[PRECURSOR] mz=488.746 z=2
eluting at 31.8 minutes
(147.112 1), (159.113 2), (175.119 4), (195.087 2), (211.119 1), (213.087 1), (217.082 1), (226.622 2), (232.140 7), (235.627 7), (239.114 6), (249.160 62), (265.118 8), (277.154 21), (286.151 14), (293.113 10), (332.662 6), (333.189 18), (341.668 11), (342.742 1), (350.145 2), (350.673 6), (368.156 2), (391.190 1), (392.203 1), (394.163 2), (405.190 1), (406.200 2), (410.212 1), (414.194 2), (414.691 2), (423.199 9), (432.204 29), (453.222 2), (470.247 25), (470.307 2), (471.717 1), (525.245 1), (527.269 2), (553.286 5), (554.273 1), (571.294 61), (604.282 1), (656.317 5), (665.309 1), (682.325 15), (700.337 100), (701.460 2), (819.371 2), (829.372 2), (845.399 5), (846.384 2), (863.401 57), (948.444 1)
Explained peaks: y(1)+ at 175.119 | y(2)+ at 232.140 | y(3)+ at 333.189 | y(4)+ at 470.247 | y(4)++ at 235.627 | y(5)+ at 571.294 | y(5)++ at 286.151 | y(6)+ at 700.337 | y(6)++ at 350.673 | y(7)+ at 863.401 | y(7)++ at 432.204 | b(2)+ at 277.154 | b(3)+ at 406.200 | y(4)-NH3+ at 453.222 | y(4)-H2O++ at 226.622 | y(5)-H2O+ at 553.286 | y(5)-NH3+ at 554.273 | y(6)-H2O+ at 682.325 | y(6)-H2O++ at 341.668 | y(7)-H2O++ at 423.199 | a(2)+ at 249.160 | internal TH-CO at 211.119 | internal TH at 239.114 | internal YE-CO at 265.118 | internal YE at 293.113 | internal ETH-H2O at 350.145 | internal ETH at 368.156 | internal YET at 394.163
Top hit: IYETHTGR (high)
Chemical formula: C42H65N13O14
Share of listed intensity explained: 91%
Backbone bonds with an ion: 7 of 7
Precursor neutral mass: 975.477 Da
Order not shown by the fragments: none

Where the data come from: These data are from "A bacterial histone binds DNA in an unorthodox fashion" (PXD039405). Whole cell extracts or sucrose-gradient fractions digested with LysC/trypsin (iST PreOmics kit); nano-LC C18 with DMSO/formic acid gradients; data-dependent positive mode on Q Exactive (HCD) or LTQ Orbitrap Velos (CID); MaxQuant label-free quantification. Sample details: organism: Bdellovibrio bacteriovorus; material: cells; extract: whole cell extract; method: Q Exactive, HCD, 120 min gradient. The digestion used trypsin. Tandem mass spectra were obtained by HCD.